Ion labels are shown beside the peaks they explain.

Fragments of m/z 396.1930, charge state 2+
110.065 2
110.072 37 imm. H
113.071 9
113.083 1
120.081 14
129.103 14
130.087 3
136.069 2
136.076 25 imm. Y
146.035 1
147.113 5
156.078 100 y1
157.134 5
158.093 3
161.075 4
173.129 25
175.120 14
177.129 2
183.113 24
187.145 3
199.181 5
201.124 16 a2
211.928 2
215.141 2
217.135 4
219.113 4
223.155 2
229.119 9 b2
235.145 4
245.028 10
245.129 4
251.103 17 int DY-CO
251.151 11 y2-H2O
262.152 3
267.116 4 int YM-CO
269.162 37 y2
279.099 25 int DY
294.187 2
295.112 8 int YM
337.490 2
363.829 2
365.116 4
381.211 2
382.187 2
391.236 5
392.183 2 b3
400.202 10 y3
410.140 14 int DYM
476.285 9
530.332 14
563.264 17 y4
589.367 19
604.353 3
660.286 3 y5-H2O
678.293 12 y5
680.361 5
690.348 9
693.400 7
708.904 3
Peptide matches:
  IDYMLH [0.98]
Modified residues: none
Chemical formula: C36H54N8O10S
Theoretical neutral mass: 790.3684 Da
Precursor mass error: +3.9 ppm
Share of listed intensity explained: 57%
Cleavages seen: 5 of 5
From protein: Sphingomyelin phosphodiesterase 3 (SMPD3, Q9NY59)
Position in protein: 606-611
Taxon: Homo sapiens
Precursor neutral mass: 790.371 Da
Order not shown by the fragments: none

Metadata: Material from Homo sapiens was analysed. Fragment ions were generated by HCD.